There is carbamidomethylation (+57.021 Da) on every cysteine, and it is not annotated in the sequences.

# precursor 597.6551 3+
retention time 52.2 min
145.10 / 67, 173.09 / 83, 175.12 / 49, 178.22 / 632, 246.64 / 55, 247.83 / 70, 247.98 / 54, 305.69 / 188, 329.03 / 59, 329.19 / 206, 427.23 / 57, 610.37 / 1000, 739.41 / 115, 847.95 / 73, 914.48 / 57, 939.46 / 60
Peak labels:
- 610.37: y6
- 329.19: y3
- 305.69: y6^2
- 739.41: y7
- 173.09: b2
- 145.10: a2
- 939.46: b8
- 175.12: y1
First choice: TAGPQQK[GG]NLEPALPGR - probable
Calculated mass: 1789.9435 Da
Precursor error: -0.0 ppm
Cleavages seen: 6 of 15
Species: Homo sapiens
Neutral mass: 1789.943 Da
Stretches of unproven order: T1-A2, G3-N8, P11-L13, P14-G15

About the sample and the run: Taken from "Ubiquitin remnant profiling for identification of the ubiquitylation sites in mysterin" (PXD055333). This one is from Homo sapiens. Conditions of this sample: strain: HEK293T; material: cells; extract: K-ε-GG ubiquitin remnant peptide enrichment. Enzymatic digestion was performed using trypsin. Precursors were fragmented using HCD; instrument: Orbitrap Fusion Lumos.